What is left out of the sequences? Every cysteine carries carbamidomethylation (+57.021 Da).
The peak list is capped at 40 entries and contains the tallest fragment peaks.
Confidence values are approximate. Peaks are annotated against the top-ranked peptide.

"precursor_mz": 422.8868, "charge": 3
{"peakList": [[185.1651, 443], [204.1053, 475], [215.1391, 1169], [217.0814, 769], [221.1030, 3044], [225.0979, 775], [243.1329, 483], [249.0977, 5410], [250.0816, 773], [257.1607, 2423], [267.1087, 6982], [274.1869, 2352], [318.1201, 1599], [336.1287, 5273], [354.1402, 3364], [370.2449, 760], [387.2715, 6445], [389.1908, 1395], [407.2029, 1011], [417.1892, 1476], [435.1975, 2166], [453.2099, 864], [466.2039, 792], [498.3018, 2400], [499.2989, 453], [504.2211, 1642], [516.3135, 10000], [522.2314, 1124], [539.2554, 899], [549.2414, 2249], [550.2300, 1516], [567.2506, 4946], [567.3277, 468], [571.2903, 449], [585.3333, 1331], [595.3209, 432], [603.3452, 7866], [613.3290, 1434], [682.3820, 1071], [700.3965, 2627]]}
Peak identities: 215.1391 is internal-EL-CO; 217.0814 is internal-SE; 225.0979 is internal-HS; 243.1329 is internal-EL; 249.0977 is b(2)-H2O; 257.1607 is y(2)-NH3; 267.1087 is b(2); 274.1869 is y(2); 336.1287 is b(3)-H2O; 354.1402 is b(3); 370.2449 is y(3)-NH3; 387.2715 is y(3); 435.1975 is b(4)-H2O; 453.2099 is b(4); 498.3018 is y(4)-H2O; 516.3135 is y(4); 539.2554 is a(5); 549.2414 is b(5)-H2O; 550.2300 is b(5)-NH3; 567.2506 is b(5); 585.3333 is y(5)-H2O; 603.3452 is y(5); 682.3820 is y(6)-H2O; 700.3965 is y(6)
Proposed peptide: EHSVNPSELVR
Match confidence: firm, 99%
Mods: none
Precursor mass error: +1.7 ppm
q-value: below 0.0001
Protein match: Uncharacterized protein (LMXM_04_0050, E9AJY9)
Taxon: Leishmania mexicana
Precursor neutral mass: 1265.639 Da

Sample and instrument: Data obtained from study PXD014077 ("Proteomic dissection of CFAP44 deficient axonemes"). Organism of origin: Leishmania mexicana MHOM/GT/2001/U1103. Conditions of this sample: strain: MHOM/GT/2001/U1103 Cas9 T7; material: flagellar skeletons (axonemes) of promastigotes; genotype: parental (Cas9 T7); extract: detergent- and salt-insoluble flagellar skeleton fraction. Digestion protease: trypsin. The fragmentation method was HCD, and the measurements were made on Q Exactive.